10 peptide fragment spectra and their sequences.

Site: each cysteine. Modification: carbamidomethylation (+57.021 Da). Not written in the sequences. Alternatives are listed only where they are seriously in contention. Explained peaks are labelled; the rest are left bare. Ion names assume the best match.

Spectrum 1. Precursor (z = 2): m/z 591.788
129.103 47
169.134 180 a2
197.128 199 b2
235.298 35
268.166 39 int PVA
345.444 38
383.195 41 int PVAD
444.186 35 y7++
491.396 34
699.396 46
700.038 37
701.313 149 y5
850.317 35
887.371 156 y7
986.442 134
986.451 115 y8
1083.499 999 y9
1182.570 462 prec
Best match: VPVADHQTCR
ID confidence: very likely
Order not fixed by the main ion series: A4-D5, H6-R10

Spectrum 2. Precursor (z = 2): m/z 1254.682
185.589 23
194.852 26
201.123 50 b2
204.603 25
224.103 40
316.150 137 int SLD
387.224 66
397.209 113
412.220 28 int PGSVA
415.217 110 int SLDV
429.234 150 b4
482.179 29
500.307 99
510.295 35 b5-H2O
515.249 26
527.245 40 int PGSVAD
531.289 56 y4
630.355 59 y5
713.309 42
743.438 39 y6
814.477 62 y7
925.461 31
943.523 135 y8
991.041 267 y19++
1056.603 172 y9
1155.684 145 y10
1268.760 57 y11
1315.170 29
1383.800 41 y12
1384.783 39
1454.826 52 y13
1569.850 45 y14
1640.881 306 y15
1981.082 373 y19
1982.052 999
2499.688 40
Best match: ISLDVPGSVADADLVIEAIVENLR
ID confidence: near certain
Order not fixed by the main ion series: I1-S2, L3-D4, P6-V9, E21-R24

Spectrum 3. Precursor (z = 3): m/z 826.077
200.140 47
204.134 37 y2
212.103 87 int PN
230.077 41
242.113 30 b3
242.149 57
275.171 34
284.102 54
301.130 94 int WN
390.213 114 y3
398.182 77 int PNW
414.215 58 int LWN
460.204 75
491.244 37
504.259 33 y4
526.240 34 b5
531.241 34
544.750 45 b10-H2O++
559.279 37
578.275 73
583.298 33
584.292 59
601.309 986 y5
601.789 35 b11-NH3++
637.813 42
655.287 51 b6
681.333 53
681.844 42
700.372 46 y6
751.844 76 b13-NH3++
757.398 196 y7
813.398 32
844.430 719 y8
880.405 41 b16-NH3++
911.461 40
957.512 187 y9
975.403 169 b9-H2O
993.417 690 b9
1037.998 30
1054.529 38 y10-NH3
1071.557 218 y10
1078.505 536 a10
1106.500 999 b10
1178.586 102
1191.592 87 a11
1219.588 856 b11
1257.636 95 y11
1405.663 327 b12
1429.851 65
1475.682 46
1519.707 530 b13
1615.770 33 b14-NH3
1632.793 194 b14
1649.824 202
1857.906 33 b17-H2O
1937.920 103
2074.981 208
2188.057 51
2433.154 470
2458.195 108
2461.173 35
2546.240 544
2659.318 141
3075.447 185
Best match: SGPFHEHSNILWNISGVPNWGK
ID confidence: near certain
Order not fixed by the main ion series: S1-P3, F4-H5, H7-N9, G21-K22

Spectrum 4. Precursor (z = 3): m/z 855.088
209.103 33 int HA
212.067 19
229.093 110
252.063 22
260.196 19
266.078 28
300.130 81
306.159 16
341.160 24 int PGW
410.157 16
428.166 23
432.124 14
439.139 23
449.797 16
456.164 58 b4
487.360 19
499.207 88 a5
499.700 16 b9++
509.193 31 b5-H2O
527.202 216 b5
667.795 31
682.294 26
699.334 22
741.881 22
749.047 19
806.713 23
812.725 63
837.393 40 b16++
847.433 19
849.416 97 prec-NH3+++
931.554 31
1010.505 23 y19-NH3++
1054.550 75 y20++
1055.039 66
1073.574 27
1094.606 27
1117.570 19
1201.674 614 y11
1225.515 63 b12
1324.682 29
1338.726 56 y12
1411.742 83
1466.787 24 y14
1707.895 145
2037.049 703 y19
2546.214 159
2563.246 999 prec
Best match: CGTHAPGWMVGAHPTLAQGMVTRK
ID confidence: very likely
Order not fixed by the main ion series: C1-H4, P6-M9, G11-A12, P14-L16, A17-K24

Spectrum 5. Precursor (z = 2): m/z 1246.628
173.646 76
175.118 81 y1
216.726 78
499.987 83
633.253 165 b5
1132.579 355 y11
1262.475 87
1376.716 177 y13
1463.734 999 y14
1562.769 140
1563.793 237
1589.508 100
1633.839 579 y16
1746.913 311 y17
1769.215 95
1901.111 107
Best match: ICNNMLLAVSMIGTAEAMNLGIR
ID confidence: very likely
Order not fixed by the main ion series: I1-M5, A8-V9, M11-I12, G13-I22

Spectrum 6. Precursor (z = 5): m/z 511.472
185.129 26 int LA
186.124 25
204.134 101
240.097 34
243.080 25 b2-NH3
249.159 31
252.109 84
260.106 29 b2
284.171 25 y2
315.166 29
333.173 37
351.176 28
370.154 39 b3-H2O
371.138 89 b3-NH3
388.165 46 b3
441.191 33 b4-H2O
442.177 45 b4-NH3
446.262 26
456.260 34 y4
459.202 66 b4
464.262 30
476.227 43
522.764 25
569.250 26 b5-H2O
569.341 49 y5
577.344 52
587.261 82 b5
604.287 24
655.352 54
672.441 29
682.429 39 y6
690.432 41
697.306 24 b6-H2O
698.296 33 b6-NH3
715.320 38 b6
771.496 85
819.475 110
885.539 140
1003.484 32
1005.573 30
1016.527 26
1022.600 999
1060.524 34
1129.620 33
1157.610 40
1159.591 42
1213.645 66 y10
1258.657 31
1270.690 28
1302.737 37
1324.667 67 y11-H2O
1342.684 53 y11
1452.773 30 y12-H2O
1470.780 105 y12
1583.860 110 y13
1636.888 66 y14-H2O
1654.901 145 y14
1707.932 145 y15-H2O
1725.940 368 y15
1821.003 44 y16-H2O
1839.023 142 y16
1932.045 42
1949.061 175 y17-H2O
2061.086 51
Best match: QMQAQQLAALKEHQEHLIATHK
ID confidence: near certain
Order not fixed by the main ion series: Q1-M2, H13-H16, A19-T20, H21-K22

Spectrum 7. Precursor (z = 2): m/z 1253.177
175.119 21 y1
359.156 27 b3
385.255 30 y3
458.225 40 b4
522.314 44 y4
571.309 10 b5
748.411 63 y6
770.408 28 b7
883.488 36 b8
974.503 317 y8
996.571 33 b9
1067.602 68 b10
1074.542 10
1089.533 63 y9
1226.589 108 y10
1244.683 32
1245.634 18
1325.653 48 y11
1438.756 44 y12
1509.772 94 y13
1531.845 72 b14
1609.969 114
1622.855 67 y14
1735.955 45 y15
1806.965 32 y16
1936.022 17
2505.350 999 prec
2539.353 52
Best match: TEQVIQALLALVHDPEPEHPLR
ID confidence: near certain
Order not fixed by the main ion series: T1-Q3, P15-E16, P17-E18, P20-L21

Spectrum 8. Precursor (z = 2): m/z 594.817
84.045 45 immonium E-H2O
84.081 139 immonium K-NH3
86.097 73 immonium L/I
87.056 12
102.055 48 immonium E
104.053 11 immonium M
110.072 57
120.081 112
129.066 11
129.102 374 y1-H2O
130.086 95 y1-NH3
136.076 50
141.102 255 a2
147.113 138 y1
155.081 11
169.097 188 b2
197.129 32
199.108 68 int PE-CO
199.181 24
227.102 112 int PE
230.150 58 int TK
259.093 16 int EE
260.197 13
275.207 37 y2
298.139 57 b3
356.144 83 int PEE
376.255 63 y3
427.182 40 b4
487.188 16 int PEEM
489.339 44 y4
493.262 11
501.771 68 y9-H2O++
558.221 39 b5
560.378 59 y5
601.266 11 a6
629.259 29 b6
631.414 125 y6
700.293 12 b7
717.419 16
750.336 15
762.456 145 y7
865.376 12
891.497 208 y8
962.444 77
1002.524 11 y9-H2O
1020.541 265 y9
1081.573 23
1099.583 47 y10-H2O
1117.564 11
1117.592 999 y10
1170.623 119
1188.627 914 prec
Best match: APEEMAALTKK
ID confidence: near certain
Order not fixed by the main ion series: none

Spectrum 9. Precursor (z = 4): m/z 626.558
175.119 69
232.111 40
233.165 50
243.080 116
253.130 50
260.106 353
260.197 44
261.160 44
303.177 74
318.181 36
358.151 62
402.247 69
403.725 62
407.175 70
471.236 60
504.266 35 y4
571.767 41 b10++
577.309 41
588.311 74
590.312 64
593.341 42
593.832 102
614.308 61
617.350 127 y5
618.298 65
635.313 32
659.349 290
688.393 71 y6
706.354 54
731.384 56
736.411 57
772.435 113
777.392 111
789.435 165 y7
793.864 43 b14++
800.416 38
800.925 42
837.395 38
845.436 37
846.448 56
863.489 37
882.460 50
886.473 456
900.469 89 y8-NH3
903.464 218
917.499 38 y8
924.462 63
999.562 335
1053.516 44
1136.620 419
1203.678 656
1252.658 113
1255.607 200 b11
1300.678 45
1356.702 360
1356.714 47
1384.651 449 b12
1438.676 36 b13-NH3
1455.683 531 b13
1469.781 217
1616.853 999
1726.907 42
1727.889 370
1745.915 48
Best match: KPERDEWGSGLEAMQTALDLEK
ID confidence: very likely
Order not fixed by the main ion series: K1-G10, D19-K22

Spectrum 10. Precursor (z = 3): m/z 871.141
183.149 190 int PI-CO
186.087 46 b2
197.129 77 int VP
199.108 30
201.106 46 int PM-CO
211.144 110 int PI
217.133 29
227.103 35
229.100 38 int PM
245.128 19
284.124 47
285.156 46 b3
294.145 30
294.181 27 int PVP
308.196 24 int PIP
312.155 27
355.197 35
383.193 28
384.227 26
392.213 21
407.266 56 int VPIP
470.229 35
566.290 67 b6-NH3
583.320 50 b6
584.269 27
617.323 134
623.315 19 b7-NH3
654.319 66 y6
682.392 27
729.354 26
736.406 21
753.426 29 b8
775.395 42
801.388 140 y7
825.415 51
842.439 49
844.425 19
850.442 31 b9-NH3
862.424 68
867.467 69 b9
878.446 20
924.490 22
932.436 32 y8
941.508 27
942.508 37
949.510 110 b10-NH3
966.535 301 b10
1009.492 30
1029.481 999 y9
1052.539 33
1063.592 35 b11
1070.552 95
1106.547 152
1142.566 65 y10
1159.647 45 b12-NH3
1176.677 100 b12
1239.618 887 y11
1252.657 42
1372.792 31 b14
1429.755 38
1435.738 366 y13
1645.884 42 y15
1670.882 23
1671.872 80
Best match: ANVGQIGINVPIPVPLPMFSFTGSR
ID confidence: near certain
Order not fixed by the main ion series: A1-N2, G4-I6, G7-I8, P13-V14, S20-R25

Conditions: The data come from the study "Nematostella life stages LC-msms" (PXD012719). Derived from Nematostella vectensis. Digest: trypsin. Tandem mass spectra were obtained on Q Exactive. Multiply charged fragments may be listed at their singly charged m/z, since the data were charge-deconvoluted.